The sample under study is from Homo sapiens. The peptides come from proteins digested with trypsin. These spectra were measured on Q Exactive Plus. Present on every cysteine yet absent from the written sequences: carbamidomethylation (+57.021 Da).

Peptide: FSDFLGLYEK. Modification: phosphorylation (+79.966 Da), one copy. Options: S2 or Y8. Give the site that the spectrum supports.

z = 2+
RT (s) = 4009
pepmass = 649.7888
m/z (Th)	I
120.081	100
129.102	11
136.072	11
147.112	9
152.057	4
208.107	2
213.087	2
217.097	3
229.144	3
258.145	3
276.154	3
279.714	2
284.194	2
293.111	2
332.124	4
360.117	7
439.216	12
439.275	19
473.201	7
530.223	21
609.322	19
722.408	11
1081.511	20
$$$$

The assignment to S2 agrees with y3 at 439.216, y5 at 609.322 and y6 at 722.408, while the assignment to Y8 does not. The position is S2, as in FS(ph)DFLGLYEK.

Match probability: 0.99
Peak annotations: 120.081 is F immonium, 129.102 is y1-H2O, 147.112 is y1, 217.097 is b2-H3PO4, 258.145 is y2-H2O, 276.154 is y2, 284.194 is internal LGL, 293.111 is internal YE, 332.124 is b3-H3PO4, 439.216 is y3, 609.322 is y5, 722.408 is y6